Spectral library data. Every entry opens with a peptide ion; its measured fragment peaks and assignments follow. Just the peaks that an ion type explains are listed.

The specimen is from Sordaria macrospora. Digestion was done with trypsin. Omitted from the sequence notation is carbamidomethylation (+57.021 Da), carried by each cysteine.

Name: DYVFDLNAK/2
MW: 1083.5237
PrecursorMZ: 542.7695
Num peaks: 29
84.081 1 imm K-NH3
86.097 11 imm L/I
88.040 1 a1
120.081 6 imm F
129.102 3 y1-H2O
130.086 1 y1-NH3
136.076 10 imm Y
147.113 3 y1
186.086 1 internal NA
200.140 1 y2-H2O
219.149 5 internal VF-CO
228.134 1 internal LN
247.144 1 internal VF
251.102 100 a2
263.104 1 internal FD
279.097 39 b2
315.166 5 y3-NH3
332.194 10 y3
343.159 3 internal DLN
362.171 5 internal VFD
376.185 2 internal FDL
378.167 2 b3
414.199 1 internal DLNA
428.248 1 y4-NH3
445.275 14 y4
490.229 3 internal FDLN
560.302 13 y5
707.371 45 y6
806.443 26 y7
Probability: 0.99

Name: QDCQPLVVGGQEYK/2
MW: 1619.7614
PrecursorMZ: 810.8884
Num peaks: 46
129.102 2 y1-H2O
133.043 11 imm C(cam)
136.076 2 imm Y
147.112 3 y1
183.149 4 internal PL-CO
211.145 5 internal PL
216.097 2 a2
226.081 6 b2-H2O
227.066 5 b2-NH3
243.108 2 internal GGQ
244.093 9 b2
289.096 12 internal CQ
310.176 9 y2
310.213 6 internal PLV
372.151 3 internal GGQE
386.112 6 b3-H2O
387.097 19 b3-NH3
404.123 21 b3
409.281 3 internal PLVV
421.206 2 y3-H2O
439.215 4 y3
514.172 14 b4-H2O
515.154 12 b4-NH3
532.181 5 b4
567.279 2 y4
600.325 3 y11-H2O^2+
612.204 5 b5-NH3
624.296 7 y5
681.322 48 y6
724.312 4 b6-H2O
725.289 3 b6-NH3
780.390 52 y7
801.883 11 prec-H2O^2+
823.375 5 b7-H2O
841.384 1 b7
879.455 28 y8
922.441 4 b8-H2O
992.539 8 y9
1071.568 4 y10-H2O
1089.591 100 y10
1199.640 2 y11-H2O
1200.620 8 y11-NH3
1217.647 4 y11
1293.578 3 b12-H2O
1377.663 4 y12
1492.712 1 y13
Probability: 0.99

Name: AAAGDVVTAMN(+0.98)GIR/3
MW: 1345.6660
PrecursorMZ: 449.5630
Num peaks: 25
104.053 14 imm M
115.087 34 a2
143.081 29 b2
145.097 17 internal TA-CO
173.092 12 internal TA
175.119 24 y1
201.123 5 internal VT
244.093 26 internal AGD
286.142 3 internal N(+0.98)GI
315.128 9 internal AAGD
328.197 3 y3-NH3
343.160 9 internal AGDV
345.224 78 y3
368.155 15 b5-H2O
386.164 18 b5
443.222 5 y4-NH3
457.239 13 a6
460.251 47 y4
467.226 5 b6-H2O
485.233 23 b6
591.291 64 y5
662.329 60 y6
763.377 100 y7
844.428 9 y8-H2O
862.438 20 y8
Probability: 0.99